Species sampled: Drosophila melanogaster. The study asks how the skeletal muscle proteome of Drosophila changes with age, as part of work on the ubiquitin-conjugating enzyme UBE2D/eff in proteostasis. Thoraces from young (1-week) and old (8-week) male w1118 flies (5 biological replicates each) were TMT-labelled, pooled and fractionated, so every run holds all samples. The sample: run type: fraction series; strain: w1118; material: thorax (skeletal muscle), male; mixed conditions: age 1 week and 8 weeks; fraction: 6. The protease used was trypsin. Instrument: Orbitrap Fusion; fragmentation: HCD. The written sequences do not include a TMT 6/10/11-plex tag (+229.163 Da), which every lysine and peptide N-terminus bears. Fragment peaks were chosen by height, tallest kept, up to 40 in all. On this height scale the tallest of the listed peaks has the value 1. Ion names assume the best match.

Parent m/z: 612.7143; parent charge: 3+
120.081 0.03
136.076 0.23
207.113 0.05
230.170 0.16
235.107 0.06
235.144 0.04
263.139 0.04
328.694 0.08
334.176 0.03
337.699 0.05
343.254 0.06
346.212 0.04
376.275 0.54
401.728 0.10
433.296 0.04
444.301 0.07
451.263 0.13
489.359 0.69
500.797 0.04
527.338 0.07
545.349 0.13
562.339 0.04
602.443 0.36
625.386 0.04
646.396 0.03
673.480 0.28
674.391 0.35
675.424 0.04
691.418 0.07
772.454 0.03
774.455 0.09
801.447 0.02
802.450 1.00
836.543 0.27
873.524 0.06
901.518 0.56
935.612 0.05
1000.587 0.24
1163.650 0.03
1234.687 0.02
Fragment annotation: [(136.076, "Imm-Y"), (207.113, "internal YA-28"), (230.170, "tag ion"), (235.107, "internal YA"), (235.144, "internal VY-28"), (263.139, "internal VY"), (334.176, "internal VYA"), (343.254, "b1"), (376.275, "y1"), (444.301, "b2"), (489.359, "y2"), (527.338, "b3-18"), (545.349, "b3"), (602.443, "y3"), (646.396, "y9^2"), (673.480, "y4"), (674.391, "b4"), (774.455, "a5"), (802.450, "b5"), (836.543, "y5"), (873.524, "a6"), (901.518, "b6"), (935.612, "y6"), (1000.587, "b7"), (1163.650, "b8"), (1234.687, "b9")]
Likeliest peptide: LTTEQVVYAIIK (confidence 0.99)
PTMs: only the fixed ones; Formula: C80[13C]8H148N16[15N]2O23; Calculated monoisotopic mass: 1835.1174 Da; Precursor error: +2.0 ppm; Protein: LD23647p (Dmel\CG5787, Q9VK59); Protein's organism: Drosophila melanogaster; Neutral mass: 1835.121 Da